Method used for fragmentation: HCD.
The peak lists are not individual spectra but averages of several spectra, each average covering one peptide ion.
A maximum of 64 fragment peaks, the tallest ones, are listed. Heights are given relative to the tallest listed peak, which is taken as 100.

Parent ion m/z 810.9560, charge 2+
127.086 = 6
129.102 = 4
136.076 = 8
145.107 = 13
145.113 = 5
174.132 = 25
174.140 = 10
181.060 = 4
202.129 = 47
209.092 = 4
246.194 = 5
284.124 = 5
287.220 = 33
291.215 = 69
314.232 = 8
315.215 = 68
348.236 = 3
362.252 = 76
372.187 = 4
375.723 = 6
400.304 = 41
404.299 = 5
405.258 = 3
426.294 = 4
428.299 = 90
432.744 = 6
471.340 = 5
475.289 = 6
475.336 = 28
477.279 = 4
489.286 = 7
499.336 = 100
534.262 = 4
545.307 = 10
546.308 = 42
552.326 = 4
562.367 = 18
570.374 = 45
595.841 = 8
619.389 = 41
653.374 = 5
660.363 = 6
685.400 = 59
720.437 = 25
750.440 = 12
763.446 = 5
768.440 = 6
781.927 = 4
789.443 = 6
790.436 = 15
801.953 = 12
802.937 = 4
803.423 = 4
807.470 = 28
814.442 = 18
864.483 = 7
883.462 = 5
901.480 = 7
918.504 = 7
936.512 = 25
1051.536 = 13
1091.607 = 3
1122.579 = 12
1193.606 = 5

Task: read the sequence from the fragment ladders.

A neutral mass of 1619.897 Da follows from the precursor at m/z 810.9560 with charge 2+.

Take water plus a proton (19.018) as the start and read the y series from the C-terminus:
y1 291.215: +272.197 = K(+144.10)
y2 362.252: +71.037 = A
y3 475.336: +113.084 = L/I
y4 562.367: +87.031 = S
y5 619.389: +57.022 = G
y6 720.437: +101.048 = T
y7 807.470: +87.033 = S
y8 936.512: +129.042 = E
y9 1051.536: +115.024 = D
y10 1122.579: +71.043 = A
y11 1193.606: +71.027 = A
End of the y ladder to MH+: 427.30 = a stretch that the mass alone does not identify

We read the b series from the N-terminus, starting from a proton (1.007):
b1 202.129: +201.122 = G with the terminal +144.10
b2 315.215: +113.086 = L/I
b3 428.299: +113.084 = L/I
b4 499.336: +71.037 = A
b5 570.374: +71.038 = A
b6 685.400: +115.026 = D
b7 814.442: +129.042 = E
b8 901.480: +87.038 = S

matched_peptide = [+144.1021]-GILAADESTGSIAK[+144.1021]; calculated_mass = 1619.897 Da. Caveat: nothing in these steps tells L from I.

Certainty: 99%
Identified fragments: 499.336 (b4), 428.299 (b3), 362.252 (y2), 291.215 (y1), 315.215 (b2), 685.400 (b6), 202.129 (b1), 570.374 (b5), 400.304 (a3), 619.389 (y5), 287.220 (a2), 807.470 (y7), 475.336 (y3), 720.437 (y6), 936.512 (y8), 814.442 (b7), 562.367 (y4), 790.436 (y7-NH3), 1051.536 (y9), 145.107 (whole tag), 801.953 (p-H2O++), 1122.579 (y10), 901.480 (b8), 918.504 (y8-H2O), 471.340 (a4), 1193.606 (y11), 883.462 (b8-H2O)